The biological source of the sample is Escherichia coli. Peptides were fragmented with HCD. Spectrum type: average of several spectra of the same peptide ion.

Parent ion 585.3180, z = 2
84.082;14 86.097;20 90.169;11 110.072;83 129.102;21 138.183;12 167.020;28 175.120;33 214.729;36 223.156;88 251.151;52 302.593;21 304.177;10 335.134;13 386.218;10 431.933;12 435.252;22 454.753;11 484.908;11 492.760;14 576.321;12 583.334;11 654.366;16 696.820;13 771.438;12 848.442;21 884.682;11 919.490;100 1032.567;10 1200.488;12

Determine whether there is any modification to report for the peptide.
No.

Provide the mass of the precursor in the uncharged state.
Taking the proton mass 1.00728 off the m/z and then multiplying by 2 gives 1168.621 Da.

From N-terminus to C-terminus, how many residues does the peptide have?
Its length is 11 residues.

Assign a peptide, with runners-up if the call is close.
HIAGHAASLHR
Posterior probability: 99%

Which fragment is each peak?
919.490: y9 | 223.156: a2 | 110.072: imm(H) | 251.151: b2 | 175.120: y1 | 848.442: y8 | 86.097: imm(L/I) | 654.366: y6 | 576.321: precursor-H2O++ | 583.334: y5 | 1032.567: y10 | 304.177: b3-H2O